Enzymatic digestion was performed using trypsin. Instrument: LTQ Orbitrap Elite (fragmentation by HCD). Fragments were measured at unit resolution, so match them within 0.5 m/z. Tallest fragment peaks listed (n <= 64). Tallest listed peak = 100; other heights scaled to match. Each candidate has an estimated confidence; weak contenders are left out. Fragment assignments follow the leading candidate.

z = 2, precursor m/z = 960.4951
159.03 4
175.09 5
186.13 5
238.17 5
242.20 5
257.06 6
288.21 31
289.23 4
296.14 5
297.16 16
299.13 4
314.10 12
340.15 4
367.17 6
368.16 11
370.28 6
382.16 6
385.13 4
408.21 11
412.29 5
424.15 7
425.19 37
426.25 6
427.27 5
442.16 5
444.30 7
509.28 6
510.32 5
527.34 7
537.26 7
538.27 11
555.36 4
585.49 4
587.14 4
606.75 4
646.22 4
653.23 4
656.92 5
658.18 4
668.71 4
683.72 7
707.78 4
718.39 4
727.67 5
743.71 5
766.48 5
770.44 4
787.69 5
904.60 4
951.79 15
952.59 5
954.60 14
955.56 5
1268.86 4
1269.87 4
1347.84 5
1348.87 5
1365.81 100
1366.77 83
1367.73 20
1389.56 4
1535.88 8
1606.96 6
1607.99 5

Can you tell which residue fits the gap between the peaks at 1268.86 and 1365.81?
A gap of 96.95 fits proline (P), residue mass 97.05.

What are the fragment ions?
y12 (1365.81); y12 13C (1366.77); b5-NH3 (425.19); y2 (288.21); b3-NH3 (297.16); prec-H2O++ (951.79); y8 (954.60); b3 (314.10); b6-NH3 (538.27); b4-NH3 (368.16); y14 (1535.88); b6-H2O (537.26); a6 (527.34); y15 (1606.96); b4-H2O (367.17); b5-NH3 13C (426.25); b5 (442.16); y8 13C (955.56); y15 13C (1607.99); y1 (175.09); b3-H2O (296.14); y6 (766.48); y12-H2O (1347.84); b2 (186.13); b6 (555.36); y11 (1268.86)

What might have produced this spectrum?
QGQAGIPSNISTLYSDIR
Estimated probability: 99%

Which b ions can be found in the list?
b2, b3, b5 and b6.